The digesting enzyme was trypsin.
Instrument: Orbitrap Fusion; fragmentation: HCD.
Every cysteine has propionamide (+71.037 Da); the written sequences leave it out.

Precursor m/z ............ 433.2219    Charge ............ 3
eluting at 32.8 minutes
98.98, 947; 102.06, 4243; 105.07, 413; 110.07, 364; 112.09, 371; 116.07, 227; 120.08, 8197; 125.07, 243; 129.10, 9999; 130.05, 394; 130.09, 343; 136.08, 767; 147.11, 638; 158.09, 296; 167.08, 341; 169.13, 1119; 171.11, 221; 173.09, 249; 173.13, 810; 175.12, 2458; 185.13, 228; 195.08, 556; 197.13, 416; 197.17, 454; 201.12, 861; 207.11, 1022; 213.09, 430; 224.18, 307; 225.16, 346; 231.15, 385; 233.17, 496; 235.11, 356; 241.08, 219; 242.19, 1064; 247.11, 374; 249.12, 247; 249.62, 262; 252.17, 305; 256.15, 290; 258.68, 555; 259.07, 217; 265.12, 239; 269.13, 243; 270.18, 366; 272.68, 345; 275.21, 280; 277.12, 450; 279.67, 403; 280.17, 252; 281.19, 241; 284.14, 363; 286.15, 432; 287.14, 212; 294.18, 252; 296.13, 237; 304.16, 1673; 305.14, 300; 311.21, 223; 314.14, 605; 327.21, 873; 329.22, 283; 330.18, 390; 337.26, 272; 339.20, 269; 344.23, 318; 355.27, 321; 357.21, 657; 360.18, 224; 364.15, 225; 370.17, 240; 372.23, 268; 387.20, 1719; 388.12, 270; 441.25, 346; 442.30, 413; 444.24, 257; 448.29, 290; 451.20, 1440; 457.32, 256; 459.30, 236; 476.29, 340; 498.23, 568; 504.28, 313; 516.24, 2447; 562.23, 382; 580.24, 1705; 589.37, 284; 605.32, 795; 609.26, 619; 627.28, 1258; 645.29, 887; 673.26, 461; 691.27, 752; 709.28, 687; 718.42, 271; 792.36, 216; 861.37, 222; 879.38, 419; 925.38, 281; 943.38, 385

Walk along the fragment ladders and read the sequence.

For precursor m/z 433.2219 and charge 3+: neutral mass 1296.644 Da.

y series, C-terminal residue first, counted from water plus a proton (19.018):
y1 175.12: +156.10 = R
y2 304.16: +129.04 = E
y3 451.20: +147.04 = M(+15.99)
y4 580.24: +129.04 = E
y5 709.28: +129.04 = E
y7 943.38: +234.10 = possibly A + Y, or F + S, or H + P
Remainder from the last y ion to MH+: 354.27 = residues not identified by this step

b series | from N-terminus | start H+ (1.007):
b2 242.19: +241.18 = possibly K + L/I
b3 355.27: +113.08 = L/I
b4 442.30: +87.03 = S
b5 589.37: +147.07 = F
b6 718.42: +129.05 = E

So far the sequence reads <gap 241.18>LSFEEM(+15.99)ER, with masses in place of the unread parts. L is written for L/I.

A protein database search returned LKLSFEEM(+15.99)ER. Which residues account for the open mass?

The gap of 241.18 is LK, calculated 241.179.
Peptide mass: 1296.638 Da (calculated).

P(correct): 98%
Annotation: y1 +R (175.12), y2 +E (304.16), y3 +M(+15.99) (451.20), y4 +E (580.24), y5 +E (709.28), y7 +SF (943.38), b2 +LK (242.19), b3 +L (355.27), b4 +S (442.30), b5 +F (589.37), b6 +E (718.42), y1-NH3 (158.09), y2-H2O (286.15), y2-NH3 (287.14), y3-CH4SO (387.20), y4-CH4SO (516.24), y4-H2O (562.23), y5-CH4SO (645.29), y5-H2O (691.27), y6-CH4SO (792.36), y7-CH4SO (879.38), y7-H2O (925.38), b2-H2O (224.18), b2-NH3 (225.16), b3-H2O (337.26), b3-H2O++ (169.13), int KLS-H2O (311.21), int KLS (329.22), int SFE (364.15), int KLSF (476.29), E immonium (102.06), R-NH3 immonium (112.09), F immonium (120.08)